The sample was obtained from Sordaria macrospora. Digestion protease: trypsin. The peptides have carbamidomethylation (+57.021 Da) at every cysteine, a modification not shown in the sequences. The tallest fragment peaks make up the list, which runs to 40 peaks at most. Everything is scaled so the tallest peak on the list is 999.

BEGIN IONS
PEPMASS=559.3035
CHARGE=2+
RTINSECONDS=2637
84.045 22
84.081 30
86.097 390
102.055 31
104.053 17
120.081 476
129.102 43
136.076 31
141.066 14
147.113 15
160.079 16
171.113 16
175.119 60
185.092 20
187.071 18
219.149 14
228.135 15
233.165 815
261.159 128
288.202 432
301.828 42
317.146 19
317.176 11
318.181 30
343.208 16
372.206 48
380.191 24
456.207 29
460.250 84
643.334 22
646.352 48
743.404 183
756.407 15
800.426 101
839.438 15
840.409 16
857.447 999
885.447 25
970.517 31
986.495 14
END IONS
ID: FIGGPSVGDIR, 99%
Mods: none
Elemental formula: C50H80N14O15
Calculated mass: 1116.5928 Da
Share of listed intensity explained: 89%
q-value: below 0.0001
Source protein: Uncharacterized protein (SMACR_07841, A0A8S8ZTC8)
Order taken from the database: F1-I2, S6-V7, G8-D9
Ion assignments: 86.097 is imm L/I, 120.081 is imm F, 171.113 is internal IG, 175.119 is y1, 185.092 is internal PS, 228.135 is internal IGG, 233.165 is a2, 261.159 is b2, 288.202 is y2, 318.181 is b3, 372.206 is y7++, 456.207 is internal PSVGD, 460.250 is y4, 646.352 is y6, 743.404 is y7, 800.426 is y8, 839.438 is y9-H2O, 857.447 is y9